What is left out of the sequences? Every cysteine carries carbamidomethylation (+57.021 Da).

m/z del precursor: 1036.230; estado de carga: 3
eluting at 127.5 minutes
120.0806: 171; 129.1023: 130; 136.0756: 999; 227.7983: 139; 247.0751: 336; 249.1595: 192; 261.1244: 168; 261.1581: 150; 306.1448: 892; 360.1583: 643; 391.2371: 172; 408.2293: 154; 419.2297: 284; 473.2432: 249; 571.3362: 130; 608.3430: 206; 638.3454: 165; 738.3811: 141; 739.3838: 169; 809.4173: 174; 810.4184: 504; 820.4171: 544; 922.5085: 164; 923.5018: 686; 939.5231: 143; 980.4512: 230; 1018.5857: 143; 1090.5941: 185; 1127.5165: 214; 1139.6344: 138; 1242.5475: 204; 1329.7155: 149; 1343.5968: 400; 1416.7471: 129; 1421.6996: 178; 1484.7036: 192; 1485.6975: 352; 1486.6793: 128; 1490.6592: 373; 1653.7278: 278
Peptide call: LHTVPEAQTLPAAPDLEALSLSTLYSIQK
Match confidence: weak
Measured neutral mass: 3105.668 Da
Explained peaks: y5 (638.35) | y8 (939.52) | y10 (1139.63) | b10 (1090.59) | b13 (1329.72) | b27^2 (1416.75) | y1-H2O (129.10) | immonium Y (136.08)

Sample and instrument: The biological source of the sample is Mus musculus. Enzyme used for proteolysis: trypsin. Peptides were fragmented with HCD and the spectra were recorded on Orbitrap Exploris 480.